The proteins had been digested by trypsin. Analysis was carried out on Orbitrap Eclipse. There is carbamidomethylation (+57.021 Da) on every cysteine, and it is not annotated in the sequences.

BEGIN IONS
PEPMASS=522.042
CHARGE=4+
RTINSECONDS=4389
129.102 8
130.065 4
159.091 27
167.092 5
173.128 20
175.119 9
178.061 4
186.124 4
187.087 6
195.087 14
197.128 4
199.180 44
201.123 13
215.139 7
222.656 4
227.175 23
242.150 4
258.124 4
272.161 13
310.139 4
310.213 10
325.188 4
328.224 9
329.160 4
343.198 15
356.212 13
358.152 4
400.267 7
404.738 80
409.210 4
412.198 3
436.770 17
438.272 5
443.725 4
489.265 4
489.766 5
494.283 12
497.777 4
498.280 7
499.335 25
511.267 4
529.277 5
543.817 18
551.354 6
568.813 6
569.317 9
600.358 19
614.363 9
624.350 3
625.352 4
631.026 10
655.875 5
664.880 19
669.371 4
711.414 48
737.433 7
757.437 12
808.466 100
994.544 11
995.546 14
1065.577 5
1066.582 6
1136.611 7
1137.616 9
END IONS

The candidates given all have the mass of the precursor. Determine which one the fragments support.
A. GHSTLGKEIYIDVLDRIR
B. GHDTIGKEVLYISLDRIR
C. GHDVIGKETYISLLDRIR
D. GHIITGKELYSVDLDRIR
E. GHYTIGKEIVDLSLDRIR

Choose E, GHYTIGKEIVDLSLDRIR.

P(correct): 99%
Peak labels:
600.36	y10^2
664.88	y11^2
543.82	y9^2
436.77	y7^2
195.09	b2
757.44	y13^2
494.28	y8^2
631.03	y16^3
175.12	y1
167.09	a2
655.88	y11-H2O^2
358.15	b3
222.66	y3^2
443.73	b8^2